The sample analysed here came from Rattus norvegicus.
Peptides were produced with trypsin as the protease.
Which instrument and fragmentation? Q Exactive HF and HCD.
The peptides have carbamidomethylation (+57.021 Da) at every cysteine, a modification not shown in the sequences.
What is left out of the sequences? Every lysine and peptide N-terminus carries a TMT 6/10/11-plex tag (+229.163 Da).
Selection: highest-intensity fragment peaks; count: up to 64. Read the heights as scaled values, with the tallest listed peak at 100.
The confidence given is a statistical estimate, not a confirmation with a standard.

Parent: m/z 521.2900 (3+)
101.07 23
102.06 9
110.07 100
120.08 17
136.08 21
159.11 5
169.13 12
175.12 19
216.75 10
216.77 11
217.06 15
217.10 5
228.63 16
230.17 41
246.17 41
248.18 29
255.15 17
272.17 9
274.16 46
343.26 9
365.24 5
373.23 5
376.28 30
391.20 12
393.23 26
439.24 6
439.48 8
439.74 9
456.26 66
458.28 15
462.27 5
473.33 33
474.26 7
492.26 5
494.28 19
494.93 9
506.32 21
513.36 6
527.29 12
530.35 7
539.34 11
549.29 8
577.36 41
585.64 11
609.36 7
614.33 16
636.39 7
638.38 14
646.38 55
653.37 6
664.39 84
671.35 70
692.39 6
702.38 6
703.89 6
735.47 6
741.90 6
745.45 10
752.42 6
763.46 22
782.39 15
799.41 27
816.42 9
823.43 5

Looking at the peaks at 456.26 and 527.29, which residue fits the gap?
Between the peaks lies a gap of 71.03, matching alanine (A), for which the residue mass is 71.04.

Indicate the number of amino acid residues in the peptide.
Length: 13 residues.

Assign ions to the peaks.
ion	m/z
y1 +R	175.12
y2 +P	272.17
y4 +PS	456.26
y4²⁺	228.63
y5 +A	527.29
y6 +S	614.33
y7 +G	671.35
y8 +Q	799.41
b1 +Y	393.23
b2 +I	506.32
b3 +A	577.36
b4 +S	664.39
b5 +V	763.46
y2-NH3	255.15
y8-NH3	782.39
y8-H2O²⁺	391.20
b4-H2O	646.38
b5-H2O	745.45
a1	365.24
imm. Q	101.07
imm. Y	136.08
whole tag	230.17

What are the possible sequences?
YIASVQGSAPSPR, 0.99